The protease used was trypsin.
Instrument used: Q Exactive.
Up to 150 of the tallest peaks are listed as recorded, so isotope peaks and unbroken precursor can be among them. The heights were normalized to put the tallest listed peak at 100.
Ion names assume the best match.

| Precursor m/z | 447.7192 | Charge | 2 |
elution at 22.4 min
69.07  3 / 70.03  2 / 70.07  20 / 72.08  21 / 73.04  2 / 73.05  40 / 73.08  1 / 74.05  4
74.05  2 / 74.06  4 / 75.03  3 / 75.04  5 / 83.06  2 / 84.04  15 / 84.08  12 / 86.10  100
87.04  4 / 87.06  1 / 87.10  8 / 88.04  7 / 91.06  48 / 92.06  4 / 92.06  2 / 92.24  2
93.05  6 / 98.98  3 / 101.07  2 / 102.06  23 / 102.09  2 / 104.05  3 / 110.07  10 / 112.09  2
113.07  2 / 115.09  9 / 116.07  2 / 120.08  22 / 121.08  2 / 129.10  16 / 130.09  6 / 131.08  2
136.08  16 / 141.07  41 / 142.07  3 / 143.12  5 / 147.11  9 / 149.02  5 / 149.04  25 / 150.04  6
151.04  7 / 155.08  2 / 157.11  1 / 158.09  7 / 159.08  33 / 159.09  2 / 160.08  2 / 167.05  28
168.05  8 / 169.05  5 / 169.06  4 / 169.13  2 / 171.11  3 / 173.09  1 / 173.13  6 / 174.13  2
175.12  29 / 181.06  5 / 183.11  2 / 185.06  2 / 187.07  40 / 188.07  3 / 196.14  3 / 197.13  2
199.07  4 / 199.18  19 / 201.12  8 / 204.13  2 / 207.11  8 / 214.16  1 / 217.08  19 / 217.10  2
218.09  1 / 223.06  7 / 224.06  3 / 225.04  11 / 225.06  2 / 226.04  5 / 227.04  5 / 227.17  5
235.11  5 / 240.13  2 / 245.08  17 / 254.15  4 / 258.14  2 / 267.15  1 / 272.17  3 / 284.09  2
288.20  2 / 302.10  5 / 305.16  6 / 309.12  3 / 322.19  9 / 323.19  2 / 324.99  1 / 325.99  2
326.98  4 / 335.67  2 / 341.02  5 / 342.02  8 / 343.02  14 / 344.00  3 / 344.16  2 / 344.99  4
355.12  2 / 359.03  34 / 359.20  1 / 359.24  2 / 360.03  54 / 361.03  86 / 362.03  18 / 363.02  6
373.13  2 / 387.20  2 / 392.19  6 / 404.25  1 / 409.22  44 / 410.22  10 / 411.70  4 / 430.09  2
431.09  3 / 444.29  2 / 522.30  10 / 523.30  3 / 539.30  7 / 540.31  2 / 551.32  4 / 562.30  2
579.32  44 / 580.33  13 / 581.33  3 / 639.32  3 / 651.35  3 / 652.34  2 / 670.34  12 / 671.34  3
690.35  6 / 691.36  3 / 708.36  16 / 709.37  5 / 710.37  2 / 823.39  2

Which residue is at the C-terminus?
R = arginine.

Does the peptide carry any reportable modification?
No, nothing to report.

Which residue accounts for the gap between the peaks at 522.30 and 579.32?
The interval measures 57.02 and matches glycine (G), residue mass 57.02.

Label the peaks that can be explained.
y1 (175.12); y2 (322.19); y3 (409.22); y4 (522.30); y5 (579.32); y6 (708.36); y7 (823.39); b2 (187.07); b4 (373.13); y1-H2O (157.11); y1-NH3 (158.09); y2-NH3 (305.16); y3-NH3 (392.19); y5-NH3 (562.30); y6-H2O (690.35); b2-H2O (169.06); b4-H2O (355.12); a2 (159.08); int. GIS-H2O (240.13); int. GIS (258.14); int. DEG-H2O (284.09); int. DEG (302.10); E-H2O immonium (84.04); L/I immonium (86.10); D immonium (88.04); E immonium (102.06); R-NH3 immonium (112.09); F immonium (120.08); L/I immonium isotope (87.10); F immonium isotope (121.08); a2 isotope (160.08); b2 isotope (188.07); y2 isotope (323.19); y3 isotope (410.22); y4 isotope (523.30); y5 isotope (580.33); y5 2nd isotope (581.33); y6-H2O isotope (691.36); y6 isotope (709.37); y6 2nd isotope (710.37)

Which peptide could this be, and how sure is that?
ADEGISFR (confident)

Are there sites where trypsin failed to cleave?
Count: 0.

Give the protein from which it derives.
thioredoxin-dependent peroxiredoxin (PRDX1, A0A8P0T9C4), residues 202 to 209.